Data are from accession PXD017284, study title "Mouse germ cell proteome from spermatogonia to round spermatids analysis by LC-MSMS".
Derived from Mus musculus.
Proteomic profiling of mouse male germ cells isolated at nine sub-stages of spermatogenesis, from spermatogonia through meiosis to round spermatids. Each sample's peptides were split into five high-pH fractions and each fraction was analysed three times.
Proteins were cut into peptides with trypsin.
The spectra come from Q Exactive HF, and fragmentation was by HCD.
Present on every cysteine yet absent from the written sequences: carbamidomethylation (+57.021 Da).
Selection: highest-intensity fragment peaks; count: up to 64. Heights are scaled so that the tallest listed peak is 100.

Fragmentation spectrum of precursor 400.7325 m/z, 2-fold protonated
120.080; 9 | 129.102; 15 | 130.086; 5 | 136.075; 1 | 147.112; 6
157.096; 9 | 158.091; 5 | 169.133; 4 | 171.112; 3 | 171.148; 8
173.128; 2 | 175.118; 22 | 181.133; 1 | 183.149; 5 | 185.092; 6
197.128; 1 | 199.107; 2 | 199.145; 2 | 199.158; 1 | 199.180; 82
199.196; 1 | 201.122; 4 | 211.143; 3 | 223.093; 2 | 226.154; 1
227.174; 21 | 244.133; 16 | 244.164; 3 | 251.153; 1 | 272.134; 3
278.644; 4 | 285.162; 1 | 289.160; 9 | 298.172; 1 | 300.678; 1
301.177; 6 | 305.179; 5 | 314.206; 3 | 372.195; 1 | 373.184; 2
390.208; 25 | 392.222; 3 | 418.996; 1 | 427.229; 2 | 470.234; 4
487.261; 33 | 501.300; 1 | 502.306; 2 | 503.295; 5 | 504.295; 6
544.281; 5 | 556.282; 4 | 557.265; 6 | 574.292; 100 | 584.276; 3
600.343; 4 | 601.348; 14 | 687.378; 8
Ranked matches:
* LISPTGGR, probability 0.99
Formula: C34H61N11O11
Precursor neutral mass: 799.450 Da
Peak annotations: 175.118 (y1) | 289.160 (y3) | 390.208 (y4) | 487.261 (y5) | 244.133 (y5++) | 574.292 (y6) | 687.378 (y7) | 227.174 (b2) | 314.206 (b3) | 158.091 (y1-NH3) | 272.134 (y3-NH3) | 372.195 (y4-H2O) | 373.184 (y4-NH3) | 470.234 (y5-NH3) | 556.282 (y6-H2O) | 557.265 (y6-NH3) | 278.644 (y6-H2O++) | 199.180 (a2) | 392.222 (prec-NH3++) | 157.096 (int. SP-CO) | 171.112 (int. PT-CO) | 173.128 (int. IS-CO) | 185.092 (int. SP) | 199.107 (int. PT) | 201.122 (int. IS) | 298.172 (int. ISP)